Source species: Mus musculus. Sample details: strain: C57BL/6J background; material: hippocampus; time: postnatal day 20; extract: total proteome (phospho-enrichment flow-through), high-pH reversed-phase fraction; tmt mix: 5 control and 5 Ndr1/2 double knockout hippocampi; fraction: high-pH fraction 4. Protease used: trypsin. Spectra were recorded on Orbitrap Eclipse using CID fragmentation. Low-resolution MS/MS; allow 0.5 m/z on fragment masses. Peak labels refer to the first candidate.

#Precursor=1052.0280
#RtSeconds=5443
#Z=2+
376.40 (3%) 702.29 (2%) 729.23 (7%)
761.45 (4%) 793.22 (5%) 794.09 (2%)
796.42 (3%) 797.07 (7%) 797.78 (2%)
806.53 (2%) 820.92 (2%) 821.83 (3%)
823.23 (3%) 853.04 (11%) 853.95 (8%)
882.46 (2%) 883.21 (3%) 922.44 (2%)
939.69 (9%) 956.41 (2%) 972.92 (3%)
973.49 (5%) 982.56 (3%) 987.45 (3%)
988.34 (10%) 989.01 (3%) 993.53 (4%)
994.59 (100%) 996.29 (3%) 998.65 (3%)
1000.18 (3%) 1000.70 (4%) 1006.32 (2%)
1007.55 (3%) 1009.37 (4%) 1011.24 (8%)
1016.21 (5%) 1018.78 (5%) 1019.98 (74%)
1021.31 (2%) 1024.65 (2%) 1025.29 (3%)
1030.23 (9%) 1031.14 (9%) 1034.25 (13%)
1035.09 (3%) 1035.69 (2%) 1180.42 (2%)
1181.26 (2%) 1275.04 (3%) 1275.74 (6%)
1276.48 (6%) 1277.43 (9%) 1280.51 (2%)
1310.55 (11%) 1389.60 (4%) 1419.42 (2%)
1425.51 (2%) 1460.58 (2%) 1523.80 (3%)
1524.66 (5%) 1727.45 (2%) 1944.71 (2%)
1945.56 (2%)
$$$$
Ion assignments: 376.40 is y1; 793.22 is b5; 794.09 is b5 M+1; 823.23 is y5; 922.44 is y6; 993.53 is y7; 1181.26 is b9; 1280.51 is b10; 1310.55 is y10
Peptide: (+229.16)-AM(+15.99)TEDGFLAVC(+57.02)SEAK(+229.16)
Chance of being right: 90%
Could also be: none in contention
Modified residues: a TMT 6/10/11-plex tag on the N-terminus, oxidation on M2, carbamidomethylation on C11 and a TMT 6/10/11-plex tag on K15 | Theoretical neutral mass: 2102.0430 Da | Explained intensity: 8% | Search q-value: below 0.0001 | Protein match: Asparagine synthetase [glutamine-hydrolyzing] (Asns, Q61024) | Order not shown by the fragments: A1-D5, G6-L8, C11-A14